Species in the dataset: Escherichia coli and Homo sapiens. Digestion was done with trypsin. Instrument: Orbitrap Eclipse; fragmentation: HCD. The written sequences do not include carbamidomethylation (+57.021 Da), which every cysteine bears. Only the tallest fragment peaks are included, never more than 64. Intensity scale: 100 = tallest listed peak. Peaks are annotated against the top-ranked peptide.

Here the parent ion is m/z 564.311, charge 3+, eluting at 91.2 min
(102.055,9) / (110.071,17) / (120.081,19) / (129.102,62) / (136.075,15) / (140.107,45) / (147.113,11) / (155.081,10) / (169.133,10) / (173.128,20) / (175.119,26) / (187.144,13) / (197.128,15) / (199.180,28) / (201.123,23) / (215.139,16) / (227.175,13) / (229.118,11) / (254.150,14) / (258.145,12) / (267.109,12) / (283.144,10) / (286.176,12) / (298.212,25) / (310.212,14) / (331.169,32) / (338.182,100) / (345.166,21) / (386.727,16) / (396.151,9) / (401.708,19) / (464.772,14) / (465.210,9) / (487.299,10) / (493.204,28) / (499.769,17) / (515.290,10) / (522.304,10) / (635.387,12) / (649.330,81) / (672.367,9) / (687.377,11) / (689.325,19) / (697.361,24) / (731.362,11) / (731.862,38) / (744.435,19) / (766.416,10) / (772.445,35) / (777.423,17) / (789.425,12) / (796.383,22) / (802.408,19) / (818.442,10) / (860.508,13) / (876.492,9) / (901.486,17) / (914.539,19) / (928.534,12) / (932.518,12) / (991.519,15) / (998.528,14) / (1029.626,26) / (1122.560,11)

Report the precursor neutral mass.
1689.911 Da = 3 × (m/z − 1.00728).

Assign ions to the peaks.
338.18 [y2], 649.33 [y5], 175.12 [y1], 298.21 [b2], 697.36 [y12^2], 777.42 [y6], 136.08 [Y immonium], 991.52 [y8], 789.43 [y13^2], 1122.56 [y9], 876.49 [y7]

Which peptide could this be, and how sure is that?
IK(prop)ATVMDVKPVDYR, 0.90